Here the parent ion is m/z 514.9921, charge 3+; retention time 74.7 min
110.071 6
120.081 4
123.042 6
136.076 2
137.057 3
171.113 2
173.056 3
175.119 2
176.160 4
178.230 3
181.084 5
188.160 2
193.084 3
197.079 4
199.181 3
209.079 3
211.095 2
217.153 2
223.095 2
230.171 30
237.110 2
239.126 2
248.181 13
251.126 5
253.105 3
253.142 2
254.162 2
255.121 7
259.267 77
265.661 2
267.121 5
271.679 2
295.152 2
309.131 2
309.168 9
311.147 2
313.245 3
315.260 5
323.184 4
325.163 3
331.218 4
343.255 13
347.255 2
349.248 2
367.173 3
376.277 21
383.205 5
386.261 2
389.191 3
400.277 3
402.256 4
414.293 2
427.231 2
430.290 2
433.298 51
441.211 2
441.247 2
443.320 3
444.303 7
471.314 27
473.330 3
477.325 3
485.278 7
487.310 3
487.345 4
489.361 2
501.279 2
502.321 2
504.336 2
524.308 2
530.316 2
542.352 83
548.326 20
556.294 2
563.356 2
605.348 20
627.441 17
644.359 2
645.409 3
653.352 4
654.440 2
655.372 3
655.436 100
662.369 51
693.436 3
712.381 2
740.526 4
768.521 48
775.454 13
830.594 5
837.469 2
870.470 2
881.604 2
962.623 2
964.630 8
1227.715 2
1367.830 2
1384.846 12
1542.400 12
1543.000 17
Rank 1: (tmt)-IQAIILGGN(deam)GK(tmt)
Certainty: 99%
Mods: a TMT 6/10/11-plex tag on the N-terminus, deamidation on N9 and a TMT 6/10/11-plex tag on K11
Calculated mass: 1541.9547 Da
Share of listed intensity explained: 59%
Precursor neutral mass: 1541.954 Da
Order not fixed by the main ion series: none
Assignments: 171.113 int. LG; 173.056 int. GN(deam); 217.153 y(2)^2; 230.171 whole tag; 315.260 a(1); 343.255 b(1); 376.277 y(1); 433.298 y(2); 443.320 a(2); 471.314 b(2); 530.316 y(3)-H2O; 542.352 b(3); 548.326 y(3); 605.348 y(4); 627.441 a(4); 655.436 b(4); 662.369 y(5); 740.526 a(5); 768.521 b(5); 775.454 y(6); 881.604 b(6)

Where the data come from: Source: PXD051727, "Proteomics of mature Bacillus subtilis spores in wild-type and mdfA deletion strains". Derived from Bacillus subtilis PY79. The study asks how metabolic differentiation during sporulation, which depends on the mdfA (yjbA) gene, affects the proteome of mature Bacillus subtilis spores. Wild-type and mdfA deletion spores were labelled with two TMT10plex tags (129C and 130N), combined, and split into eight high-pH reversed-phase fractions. The sample: strain: PY79; material: mature spores; extract: high pH reversed-phase peptide fraction; fraction: 6. Digestion: trypsin. Mass spectrometer: Orbitrap Fusion.